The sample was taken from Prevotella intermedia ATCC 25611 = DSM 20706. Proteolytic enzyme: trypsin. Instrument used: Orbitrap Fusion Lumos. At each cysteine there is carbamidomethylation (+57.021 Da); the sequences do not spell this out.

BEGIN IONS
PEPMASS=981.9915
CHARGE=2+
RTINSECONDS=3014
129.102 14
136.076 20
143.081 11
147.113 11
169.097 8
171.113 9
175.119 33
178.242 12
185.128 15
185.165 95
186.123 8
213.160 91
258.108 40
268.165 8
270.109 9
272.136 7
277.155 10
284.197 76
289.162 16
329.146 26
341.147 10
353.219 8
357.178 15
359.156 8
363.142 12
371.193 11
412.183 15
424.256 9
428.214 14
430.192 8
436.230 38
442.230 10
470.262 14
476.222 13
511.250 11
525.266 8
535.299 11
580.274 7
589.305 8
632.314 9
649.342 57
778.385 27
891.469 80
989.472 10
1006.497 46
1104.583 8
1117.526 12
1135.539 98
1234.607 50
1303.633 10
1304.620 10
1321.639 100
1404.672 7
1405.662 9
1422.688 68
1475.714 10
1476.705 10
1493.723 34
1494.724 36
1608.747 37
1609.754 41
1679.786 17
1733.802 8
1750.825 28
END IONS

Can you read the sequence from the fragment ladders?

From precursor m/z 981.9915 and charge 2+, the neutral mass comes to 1961.968 Da.

The y series is read from the C-terminus and starts from water plus a proton (19.018):
y1 175.119: +156.101 = R
y2 289.162: +114.043 = N
y3 436.230: +147.068 = F
y4 535.299: +99.069 = V
y5 649.342: +114.043 = N
y6 778.385: +129.043 = E
y7 891.469: +113.084 = L/I
y8 1006.497: +115.028 = D
y9 1135.539: +129.042 = E
y10 1234.607: +99.068 = V
y11 1321.639: +87.032 = S
y12 1422.688: +101.049 = T
y13 1493.723: +71.035 = A
y14 1608.747: +115.024 = D
y15 1679.786: +71.039 = A
y16 1750.825: +71.039 = A
Taking the last y ion from MH+ leaves 212.15 = possibly L/I + V (order not shown)

b series from the N-terminal end, starting value H+ (1.007):
b2 213.160: +212.153 = possibly L/I + V (order not shown)
b3 284.197: +71.037 = A
b? 470.262: +186.065 = possibly W, or A + D, or E + G (order not shown)

Combined: (212.153 Da)AADATSVEDLENVFNR. These steps give only the mass of each gap. L is written for L/I.

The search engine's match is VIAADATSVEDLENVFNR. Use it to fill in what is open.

Gap 212.153 -> VI (212.152)
Peptide mass: 1961.969 Da (calculated).

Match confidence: 0.99
Peak annotations: 143.081 is int. AA | 175.119 is y1 | 185.128 is int. IA | 185.165 is a2 | 213.160 is b2 | 258.108 is int. AAD | 272.136 is y2-17 | 284.197 is b3 | 289.162 is y2 | 329.146 is int. AADA | 357.178 is int. LEN | 359.156 is int. ADAT | 371.193 is int. IAAD | 436.230 is y3 | 470.262 is b5 | 535.299 is y4 | 632.314 is y5-17 | 649.342 is y5 | 778.385 is y6 | 891.469 is y7 | 989.472 is y8-17 | 1006.497 is y8 | 1117.526 is y9-18 | 1135.539 is y9 | 1234.607 is y10 | 1303.633 is y11-18 | 1304.620 is y11-17 | 1321.639 is y11 | 1404.672 is y12-18 | 1405.662 is y12-17 | 1422.688 is y12 | 1475.714 is y13-18 | 1476.705 is y13-17 | 1493.723 is y13 | 1494.724 is y13 13C | 1608.747 is y14 | 1609.754 is y14 13C | 1679.786 is y15 | 1733.802 is y16-17 | 1750.825 is y16